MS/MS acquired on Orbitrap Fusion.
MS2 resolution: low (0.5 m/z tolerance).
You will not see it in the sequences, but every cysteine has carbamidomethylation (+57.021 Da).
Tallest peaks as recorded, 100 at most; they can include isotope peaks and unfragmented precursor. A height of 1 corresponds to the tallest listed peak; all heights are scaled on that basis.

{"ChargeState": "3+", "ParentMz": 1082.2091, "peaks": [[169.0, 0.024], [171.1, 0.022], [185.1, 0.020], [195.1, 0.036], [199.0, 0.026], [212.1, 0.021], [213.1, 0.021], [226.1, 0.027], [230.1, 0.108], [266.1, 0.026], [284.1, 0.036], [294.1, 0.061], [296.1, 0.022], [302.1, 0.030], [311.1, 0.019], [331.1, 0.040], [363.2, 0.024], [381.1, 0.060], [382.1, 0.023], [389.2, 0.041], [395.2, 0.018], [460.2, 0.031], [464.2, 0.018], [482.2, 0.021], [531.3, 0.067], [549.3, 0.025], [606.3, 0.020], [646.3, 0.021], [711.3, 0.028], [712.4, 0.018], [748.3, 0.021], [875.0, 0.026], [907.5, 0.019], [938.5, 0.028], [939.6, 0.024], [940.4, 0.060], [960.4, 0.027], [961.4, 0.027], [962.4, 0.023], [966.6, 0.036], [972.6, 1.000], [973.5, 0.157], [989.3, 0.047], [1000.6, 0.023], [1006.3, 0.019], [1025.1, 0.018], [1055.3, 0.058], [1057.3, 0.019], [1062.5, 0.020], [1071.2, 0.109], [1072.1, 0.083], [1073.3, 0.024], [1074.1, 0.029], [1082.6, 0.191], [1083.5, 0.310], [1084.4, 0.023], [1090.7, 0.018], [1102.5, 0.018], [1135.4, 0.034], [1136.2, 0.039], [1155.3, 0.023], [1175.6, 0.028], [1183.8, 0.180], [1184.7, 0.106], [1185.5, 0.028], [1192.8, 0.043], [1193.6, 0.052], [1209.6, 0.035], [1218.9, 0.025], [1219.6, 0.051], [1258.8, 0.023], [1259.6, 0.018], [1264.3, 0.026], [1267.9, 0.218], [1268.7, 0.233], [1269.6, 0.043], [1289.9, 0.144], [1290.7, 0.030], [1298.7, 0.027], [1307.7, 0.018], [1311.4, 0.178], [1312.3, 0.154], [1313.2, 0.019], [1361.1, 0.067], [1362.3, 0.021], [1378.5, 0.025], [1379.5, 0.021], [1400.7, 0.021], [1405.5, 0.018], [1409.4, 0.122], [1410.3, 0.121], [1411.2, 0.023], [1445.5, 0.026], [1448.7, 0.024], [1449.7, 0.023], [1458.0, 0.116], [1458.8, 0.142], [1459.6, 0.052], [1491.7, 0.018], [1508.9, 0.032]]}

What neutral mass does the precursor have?
3243.605 Da. Working: subtract the proton mass 1.00728 from the m/z, then multiply by 3.

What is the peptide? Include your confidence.
1) TQTPPVSPAPQPTEER[Label:13C(6)15N(4)]LPSSPVYEDAASFK[Label:13C(6)15N(2)] (confident, 99%)

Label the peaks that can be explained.
1267.9 -> y23++; 1183.8 -> y21++; 1311.4 -> y24++; 1409.4 -> y26++; 1458.0 -> y27++; 1071.2 -> y19++; 230.1 -> b2+; 531.3 -> y5+; 389.2 -> y3+; 331.1 -> b3+; 460.2 -> y4+; 302.1 -> y2+; 711.3 -> b7+; 938.5 -> y8+; 213.1 -> b2-NH3+; 646.3 -> y6+; 212.1 -> b2-H2O+; 606.3 -> b6-H2O+

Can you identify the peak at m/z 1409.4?
m/z: 1409.4 | Ion: y26++ | Description: the last 26 residues (PVSPAPQPTEERLPSSPVYEDAASFK), charge 2+

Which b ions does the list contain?
b2, b3 and b7.